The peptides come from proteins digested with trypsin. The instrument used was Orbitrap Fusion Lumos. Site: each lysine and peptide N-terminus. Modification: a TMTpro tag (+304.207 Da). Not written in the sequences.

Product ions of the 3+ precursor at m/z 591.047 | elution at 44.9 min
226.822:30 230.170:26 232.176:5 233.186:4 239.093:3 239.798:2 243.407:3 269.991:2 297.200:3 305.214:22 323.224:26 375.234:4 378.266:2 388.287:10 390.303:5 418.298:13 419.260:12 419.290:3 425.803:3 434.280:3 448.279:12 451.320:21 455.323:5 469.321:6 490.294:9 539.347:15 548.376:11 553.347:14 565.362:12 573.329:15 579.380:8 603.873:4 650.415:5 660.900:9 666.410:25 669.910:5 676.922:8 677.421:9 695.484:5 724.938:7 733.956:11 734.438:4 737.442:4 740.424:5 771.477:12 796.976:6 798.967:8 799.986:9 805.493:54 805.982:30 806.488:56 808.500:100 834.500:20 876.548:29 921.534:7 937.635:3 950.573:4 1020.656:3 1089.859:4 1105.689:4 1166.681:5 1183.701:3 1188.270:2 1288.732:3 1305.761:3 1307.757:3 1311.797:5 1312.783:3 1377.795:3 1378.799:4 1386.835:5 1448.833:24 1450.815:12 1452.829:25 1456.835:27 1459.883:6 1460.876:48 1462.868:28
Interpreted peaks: y1 +K at 451.320 | y2 +Q at 579.380 | y3 +A at 650.415 | y4 +S at 737.442 | y5 +P at 834.500 | y6 +S at 921.534 | y7²⁺ +K at 677.421 | b1 +I at 418.298 | b2²⁺ +K at 425.803 | b3 +S at 937.635 | b3²⁺ at 469.321 | a1 at 390.303 | whole tag at 305.214
Proposed peptide: IKSPSAQK
Probability: 0.90
Mods: only the fixed ones; Chemical formula: C61[13C]21H142N14[15N]6O21; Intensity explained: 13%; Stretches of unproven order: none